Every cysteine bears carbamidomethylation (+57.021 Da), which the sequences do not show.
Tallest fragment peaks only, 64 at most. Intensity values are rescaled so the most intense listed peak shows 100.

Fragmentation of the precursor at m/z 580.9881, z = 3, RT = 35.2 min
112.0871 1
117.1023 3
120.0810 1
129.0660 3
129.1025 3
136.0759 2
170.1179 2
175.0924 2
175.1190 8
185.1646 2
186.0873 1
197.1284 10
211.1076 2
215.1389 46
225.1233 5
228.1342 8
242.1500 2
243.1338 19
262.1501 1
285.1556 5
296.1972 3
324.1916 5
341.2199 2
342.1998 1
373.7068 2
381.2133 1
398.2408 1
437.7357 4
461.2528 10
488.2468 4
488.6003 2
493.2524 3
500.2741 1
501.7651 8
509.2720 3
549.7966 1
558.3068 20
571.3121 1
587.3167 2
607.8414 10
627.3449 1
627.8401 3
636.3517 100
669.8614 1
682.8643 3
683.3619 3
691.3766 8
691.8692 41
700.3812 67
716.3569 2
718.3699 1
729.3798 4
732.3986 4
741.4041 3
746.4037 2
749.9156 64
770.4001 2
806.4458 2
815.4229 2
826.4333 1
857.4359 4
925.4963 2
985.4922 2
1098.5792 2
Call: EIVQGVLQQGTAWRR
Certainty: 0.99
PTMs: none
Molecular formula: C76H125N25O22
Precursor error: -0.4 ppm
Intensity explained: 86%
Measured neutral mass: 1739.942 Da
Matched peaks:
636.3517,y11(2+)
700.3812,y12(2+)
749.9156,y13(2+)
215.1389,a2
691.8692,y12-17(2+)
558.3068,y9(2+)
243.1338,b2
607.8414,y10(2+)
228.1342,internal VQ
501.7651,y8(2+)
691.3766,y12-18(2+)
175.1190,y1
324.1916,b3-18
285.1556,internal VQG
225.1233,b2-18
729.3798,y6-17
437.7357,y7(2+)
857.4359,y7-17
509.2720,b5-18
627.8401,y11-17(2+)
493.2524,y8-17(2+)
741.4041,y13-17(2+)
985.4922,y8-17
242.1500,internal LQ
1098.5792,y9-17
373.7068,y6(2+)
341.2199,internal IVQ
746.4037,y6
186.0873,internal QG
627.3449,y11-18(2+)
500.2741,y3-17
342.1998,b3
549.7966,y9-17(2+)
112.0871,imm. R-17
398.2408,internal IVQG
571.3121,y4-17

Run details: Conditions of this sample: run type: standard. Ion dissociation was performed by HCD. The sample consists of synthetic peptides.